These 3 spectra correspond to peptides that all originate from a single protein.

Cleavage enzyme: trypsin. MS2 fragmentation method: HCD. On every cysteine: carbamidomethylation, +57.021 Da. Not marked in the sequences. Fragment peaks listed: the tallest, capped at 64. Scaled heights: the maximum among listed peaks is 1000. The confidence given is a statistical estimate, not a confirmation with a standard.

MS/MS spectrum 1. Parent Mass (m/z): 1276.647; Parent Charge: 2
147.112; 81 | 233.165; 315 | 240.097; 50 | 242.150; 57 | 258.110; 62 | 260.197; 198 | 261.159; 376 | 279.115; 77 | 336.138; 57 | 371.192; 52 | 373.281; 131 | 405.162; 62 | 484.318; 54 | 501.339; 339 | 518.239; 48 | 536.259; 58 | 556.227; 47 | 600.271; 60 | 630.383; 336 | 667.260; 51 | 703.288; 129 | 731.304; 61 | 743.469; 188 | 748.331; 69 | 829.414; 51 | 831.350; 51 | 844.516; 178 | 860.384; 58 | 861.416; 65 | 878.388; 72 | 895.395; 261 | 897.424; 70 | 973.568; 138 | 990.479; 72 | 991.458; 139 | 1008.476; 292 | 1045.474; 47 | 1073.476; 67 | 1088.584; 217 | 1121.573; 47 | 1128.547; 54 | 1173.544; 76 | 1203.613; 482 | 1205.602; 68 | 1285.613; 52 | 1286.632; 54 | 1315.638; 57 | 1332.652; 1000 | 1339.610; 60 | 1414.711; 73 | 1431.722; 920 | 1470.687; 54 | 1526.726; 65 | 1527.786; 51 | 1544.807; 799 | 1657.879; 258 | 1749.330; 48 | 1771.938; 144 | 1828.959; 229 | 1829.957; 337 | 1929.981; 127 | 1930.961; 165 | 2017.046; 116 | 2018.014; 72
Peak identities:
147.11  y(1)
260.20  y(2)
373.28  y(3)
501.34  y(4)
630.38  y(5)
743.47  y(6)
844.52  y(7)
973.57  y(8)
1088.58  y(9)
1203.61  y(10)
1332.65  y(11)
1431.72  y(12)
1544.81  y(13)
1657.88  y(14)
1771.94  y(15)
1828.96  y(16)
1929.98  y(17)
2017.05  y(18)
261.16  b(2)
536.26  b(5)
895.40  b(9)
1008.48  b(10)
1121.57  b(11)
484.32  y(4)-NH3
1315.64  y(11)-NH3
1414.71  y(12)-NH3
1527.79  y(13)-NH3
518.24  b(5)-H2O
990.48  b(10)-H2O
991.46  b(10)-NH3
233.17  a(2)
240.10  int EQ-H2O
242.15  int QI
258.11  int EQ
279.12  int FM
336.14  int FMG
371.19  int LEQ
1829.96  y(16) isotope
Match: IFMGSSTGNLLVEDDETLEQILK, very strong

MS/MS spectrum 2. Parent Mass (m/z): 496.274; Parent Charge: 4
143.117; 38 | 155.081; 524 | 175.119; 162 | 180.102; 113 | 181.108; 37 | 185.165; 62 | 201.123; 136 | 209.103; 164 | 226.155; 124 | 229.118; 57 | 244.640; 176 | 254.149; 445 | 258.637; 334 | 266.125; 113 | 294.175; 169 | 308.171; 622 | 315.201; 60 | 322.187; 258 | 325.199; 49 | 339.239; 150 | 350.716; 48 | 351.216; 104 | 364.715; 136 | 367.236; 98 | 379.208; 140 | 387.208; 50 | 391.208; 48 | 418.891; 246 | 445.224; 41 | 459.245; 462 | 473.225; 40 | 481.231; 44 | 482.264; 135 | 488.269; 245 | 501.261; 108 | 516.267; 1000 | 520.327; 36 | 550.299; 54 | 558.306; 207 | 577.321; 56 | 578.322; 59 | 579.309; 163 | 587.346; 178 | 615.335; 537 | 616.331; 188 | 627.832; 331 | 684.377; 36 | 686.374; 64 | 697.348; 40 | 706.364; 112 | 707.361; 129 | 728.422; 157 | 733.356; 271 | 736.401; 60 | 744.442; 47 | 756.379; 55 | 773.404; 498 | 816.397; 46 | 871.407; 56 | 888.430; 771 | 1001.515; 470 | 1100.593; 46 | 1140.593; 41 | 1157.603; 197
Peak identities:
175.12  y(1)
322.19  y(2)
459.25  y(3)
686.37  y(5)
773.40  y(6)
387.21  y(6)++
888.43  y(7)
1001.52  y(8)
501.26  y(8)++
1100.59  y(9)
1157.60  y(10)
579.31  y(10)++
627.83  y(11)++
418.89  y(11)+++
684.38  y(12)++
209.10  b(2)
266.13  b(3)
379.21  b(4)
516.27  b(5)
258.64  b(5)++
615.34  b(6)
308.17  b(6)++
728.42  b(7)
364.72  b(7)++
756.38  y(6)-NH3
871.41  y(7)-NH3
181.11  a(2)
351.22  a(4)
488.27  a(5)
155.08  int PG
201.12  int ID-CO
229.12  int ID
254.15  int PGV
367.24  int VLPG
482.26  int PGVID
Match: AHGLHVLPGVIDSQVHFR, very strong

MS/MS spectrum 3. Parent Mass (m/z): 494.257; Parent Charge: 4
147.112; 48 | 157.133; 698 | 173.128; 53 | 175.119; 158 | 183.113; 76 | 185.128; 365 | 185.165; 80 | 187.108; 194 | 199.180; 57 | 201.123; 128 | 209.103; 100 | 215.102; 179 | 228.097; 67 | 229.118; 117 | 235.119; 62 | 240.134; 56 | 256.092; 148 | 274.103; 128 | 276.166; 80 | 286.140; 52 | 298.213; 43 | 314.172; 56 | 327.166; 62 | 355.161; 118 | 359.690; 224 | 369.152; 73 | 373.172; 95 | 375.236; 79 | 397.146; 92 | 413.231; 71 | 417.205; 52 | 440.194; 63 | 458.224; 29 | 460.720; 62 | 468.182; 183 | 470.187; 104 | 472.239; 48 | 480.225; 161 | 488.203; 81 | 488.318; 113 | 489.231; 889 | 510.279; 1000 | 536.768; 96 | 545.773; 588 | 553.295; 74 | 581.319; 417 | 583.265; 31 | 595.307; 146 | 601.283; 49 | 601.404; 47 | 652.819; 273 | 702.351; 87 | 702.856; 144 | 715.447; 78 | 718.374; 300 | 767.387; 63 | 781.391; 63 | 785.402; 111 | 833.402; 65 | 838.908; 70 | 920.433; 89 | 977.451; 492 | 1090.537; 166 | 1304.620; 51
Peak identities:
175.12  y(1)
276.17  y(2)
413.23  y(3)
510.28  y(4)
581.32  y(5)
718.37  y(6)
359.69  y(6)++
833.40  y(7)
417.21  y(7)++
920.43  y(8)
460.72  y(8)++
977.45  y(9)
489.23  y(9)++
1090.54  y(10)
545.77  y(10)++
595.31  y(11)++
1304.62  y(12)
652.82  y(12)++
702.35  y(13)++
838.91  y(16)++
185.13  b(2)
298.21  b(3)
785.40  b(8)
781.39  b(16)++
480.23  y(9)-H2O++
536.77  y(10)-H2O++
553.30  b(6)-H2O
767.39  b(8)-H2O
157.13  a(2)
173.13  int TV-CO
183.11  int TV-H2O
187.11  int VD-CO
201.12  int TV
209.10  int HA
215.10  int VD
229.12  int LD
235.12  int PH
286.14  int LDG
314.17  int VDV
373.17  int DGTV
397.15  int GSDH
702.86  y(13)++ isotope
Match: ALLDGTVDVIGSDHAPHTR, very strong
Probably co-isolated: DSANIISIR (2+), giving b(3) 274.10, y(3) 375.24, y(4) 488.32, y(5) 601.40, y(6) 715.45

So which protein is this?
Dihydroorotase (B9G79_05850, A0A1Z3N6M5, Bdellovibrio bacteriovorus).

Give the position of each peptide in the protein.
AHGLHVLPGVIDSQVHFR (56-73), IFMGSSTGNLLVEDDETLEQILK (157-179), ALLDGTVDVIGSDHAPHTR (301-319).

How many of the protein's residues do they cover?
The protein has 451 residues and they cover 60 of them (13%).